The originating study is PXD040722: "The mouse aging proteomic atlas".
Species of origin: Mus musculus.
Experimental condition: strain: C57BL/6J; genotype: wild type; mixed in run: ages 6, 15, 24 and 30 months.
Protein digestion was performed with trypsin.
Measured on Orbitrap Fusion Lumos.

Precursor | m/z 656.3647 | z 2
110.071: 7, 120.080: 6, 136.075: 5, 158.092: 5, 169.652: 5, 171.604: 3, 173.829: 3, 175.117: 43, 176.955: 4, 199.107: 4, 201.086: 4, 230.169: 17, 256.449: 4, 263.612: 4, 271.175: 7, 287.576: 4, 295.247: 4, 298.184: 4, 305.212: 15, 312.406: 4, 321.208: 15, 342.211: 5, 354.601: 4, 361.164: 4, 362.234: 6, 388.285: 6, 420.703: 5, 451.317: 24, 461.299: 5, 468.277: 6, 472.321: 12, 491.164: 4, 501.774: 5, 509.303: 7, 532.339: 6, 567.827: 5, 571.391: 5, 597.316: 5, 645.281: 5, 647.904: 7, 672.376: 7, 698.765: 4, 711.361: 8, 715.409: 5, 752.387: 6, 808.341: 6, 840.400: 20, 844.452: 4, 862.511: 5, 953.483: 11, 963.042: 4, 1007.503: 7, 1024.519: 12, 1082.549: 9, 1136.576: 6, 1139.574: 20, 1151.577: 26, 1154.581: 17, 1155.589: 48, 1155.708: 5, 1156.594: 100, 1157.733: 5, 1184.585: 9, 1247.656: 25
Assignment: (tmtpro)-YENELALR
Est. probability: 0.99
Competing matches: -
Modifications: a TMTpro tag on the N-terminus; Molecular formula: C52[13C]7H95N13[15N]2O18; Calculated monoisotopic mass: 1310.7155 Da; Bond coverage: 7 of 7; Organism: Mus musculus; Neutral mass: 1310.715 Da
Peaks accounted for: {"175.12": "y1", "472.32": "y4", "715.41": "y6", "844.45": "y7", "468.28": "b1", "597.32": "b2", "711.36": "b3", "840.40": "b4", "953.48": "b5", "1024.52": "b6", "158.09": "y1-NH3", "271.18": "y2-NH3", "342.21": "y3-NH3", "1007.50": "b6-NH3", "136.08": "Imm-Y", "305.21": "cleaved tag"}